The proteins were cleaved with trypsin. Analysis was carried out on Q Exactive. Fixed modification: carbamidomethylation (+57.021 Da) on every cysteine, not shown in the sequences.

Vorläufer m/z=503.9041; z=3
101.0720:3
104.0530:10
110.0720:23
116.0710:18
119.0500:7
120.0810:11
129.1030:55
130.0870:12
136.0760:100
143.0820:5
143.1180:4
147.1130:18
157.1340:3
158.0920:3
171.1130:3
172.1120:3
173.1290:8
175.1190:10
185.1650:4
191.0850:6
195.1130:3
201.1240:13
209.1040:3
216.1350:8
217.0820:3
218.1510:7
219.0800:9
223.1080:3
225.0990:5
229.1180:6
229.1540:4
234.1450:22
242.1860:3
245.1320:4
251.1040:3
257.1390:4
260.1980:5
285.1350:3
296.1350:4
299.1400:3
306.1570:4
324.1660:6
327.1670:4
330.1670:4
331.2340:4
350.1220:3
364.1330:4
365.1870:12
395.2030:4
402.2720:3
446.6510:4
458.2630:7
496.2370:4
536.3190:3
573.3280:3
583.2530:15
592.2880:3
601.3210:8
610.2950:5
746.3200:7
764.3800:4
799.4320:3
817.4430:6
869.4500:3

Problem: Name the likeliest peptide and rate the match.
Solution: KSELE[Methyl]YYSMMSK
P(correct): 90%

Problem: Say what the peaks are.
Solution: 104.0530: M immonium, 129.1030: y(1)-H2O, 130.0870: y(1)-NH3, 136.0760: Y immonium, 147.1130: y(1), 191.0850: int. SM-CO, 216.1350: b(2), 217.0820: int. SE, 219.0800: int. SM, 223.1080: int. YS-CO, 234.1450: y(2), 251.1040: int. YS, 327.1670: b(3)-H2O, 330.1670: int. SEL, 350.1220: int. SMM, 365.1870: y(3), 458.2630: b(4), 573.3280: a(5), 583.2530: y(5), 601.3210: b(5), 746.3200: y(6), 764.3800: b(6)

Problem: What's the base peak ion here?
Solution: The m/z 136.0760 peak is Y immonium, meaning the immonium ion of tyrosine.

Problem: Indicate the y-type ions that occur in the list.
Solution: y1, y2, y3, y5 and y6.